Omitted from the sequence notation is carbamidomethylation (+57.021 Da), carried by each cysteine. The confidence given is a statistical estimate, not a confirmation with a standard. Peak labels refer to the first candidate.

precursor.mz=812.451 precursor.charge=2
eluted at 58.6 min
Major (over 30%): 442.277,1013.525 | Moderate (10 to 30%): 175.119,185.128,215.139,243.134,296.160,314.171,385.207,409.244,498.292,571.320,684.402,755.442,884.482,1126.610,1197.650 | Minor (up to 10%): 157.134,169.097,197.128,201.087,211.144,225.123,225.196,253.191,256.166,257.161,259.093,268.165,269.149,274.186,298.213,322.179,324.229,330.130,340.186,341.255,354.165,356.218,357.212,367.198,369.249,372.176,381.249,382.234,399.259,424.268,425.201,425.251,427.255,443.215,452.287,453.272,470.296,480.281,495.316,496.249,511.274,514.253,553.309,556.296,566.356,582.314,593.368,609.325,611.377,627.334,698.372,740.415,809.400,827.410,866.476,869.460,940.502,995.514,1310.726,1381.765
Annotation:
* 157.134 = internal LA-CO
* 169.097 = internal PA
* 175.119 = y1
* 185.128 = internal LA
* 201.087 = internal EA
* 215.139 = a2
* 225.123 = b2-H2O
* 243.134 = b2
* 256.166 = internal ALA
* 257.161 = y2-NH3
* 259.093 = internal Q(deam)E
* 268.165 = internal PAV
* 274.186 = y2
* 296.160 = b3-H2O
* 298.213 = internal LAL
* 314.171 = b3
* 330.130 = internal Q(deam)EA
* 340.186 = internal LEP
* 354.165 = internal LQ(deam)E-H2O
* 369.249 = internal LALA
* 372.176 = internal LQ(deam)E
* 399.259 = a4
* 409.244 = b4-H2O
* 424.268 = y4-H2O
* 425.251 = y4-NH3
* 427.255 = b4
* 442.277 = y4
* 443.215 = internal ALQ(deam)E
* 470.296 = a5
* 480.281 = b5-H2O
* 498.292 = b5
* 553.309 = y5-H2O
* 571.320 = y5
* 593.368 = b6-H2O
* 611.377 = b6
* 684.402 = y6
* 740.415 = b7
* 755.442 = y7
* 866.476 = y8-H2O
* 869.460 = b8
* 884.482 = y8
* 940.502 = b9
* 995.514 = y9-H2O
* 1013.525 = y9
* 1126.610 = y10
* 1197.650 = y11
* 1310.726 = y12
* 1381.765 = y13
Interpretation: ELALALQ(deam)EALEPAVR, probability 99%
Chemical formula: C72H122N18O24 | Calculated mass: 1622.8879 Da | Bond coverage: 12 of 14 | Organism: Homo sapiens

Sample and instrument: The sample derives from Homo sapiens. Digested with trypsin. Fragmentation type: HCD.